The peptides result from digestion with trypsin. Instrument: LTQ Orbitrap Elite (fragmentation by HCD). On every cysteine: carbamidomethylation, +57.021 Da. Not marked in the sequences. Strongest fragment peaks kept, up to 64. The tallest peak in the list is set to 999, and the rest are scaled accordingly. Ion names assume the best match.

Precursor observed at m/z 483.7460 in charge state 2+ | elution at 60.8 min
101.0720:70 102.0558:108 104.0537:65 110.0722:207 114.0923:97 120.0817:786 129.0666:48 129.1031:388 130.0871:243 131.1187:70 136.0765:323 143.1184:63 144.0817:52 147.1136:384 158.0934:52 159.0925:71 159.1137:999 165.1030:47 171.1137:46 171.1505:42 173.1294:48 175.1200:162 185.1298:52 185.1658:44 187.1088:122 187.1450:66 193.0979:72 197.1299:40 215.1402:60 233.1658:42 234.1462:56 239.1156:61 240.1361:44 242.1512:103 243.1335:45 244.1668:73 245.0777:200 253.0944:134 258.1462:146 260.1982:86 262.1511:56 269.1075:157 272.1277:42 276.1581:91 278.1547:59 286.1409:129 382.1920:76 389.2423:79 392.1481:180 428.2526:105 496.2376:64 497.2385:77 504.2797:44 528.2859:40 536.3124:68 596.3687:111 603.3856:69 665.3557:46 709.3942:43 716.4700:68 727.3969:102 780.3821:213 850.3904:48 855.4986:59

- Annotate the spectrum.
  {"102.0558": "imm. E", "120.0817": "imm. F", "129.1031": "y1-H2O", "130.0871": "y1-NH3", "147.1136": "y1", "159.1137": "a2", "187.1088": "b2", "215.1402": "LE-CO internal", "243.1335": "LE internal", "245.0777": "DE internal", "258.1462": "y2-H2O", "276.1581": "y2", "389.2423": "y3", "392.1481": "DEF internal", "536.3124": "y4", "665.3557": "y5", "780.3821": "y6"}

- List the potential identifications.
  SVDEFLEK
Probability correct: 99%

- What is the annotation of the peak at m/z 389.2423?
  m/z 389.2423, ion y3, the last 3 residues (LEK), charge 1+.

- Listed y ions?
  y1, y2, y3, y4, y5 and y6.

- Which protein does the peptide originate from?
  Spa2p (SPA2, A0A1D8PFH4), residues 424 to 431.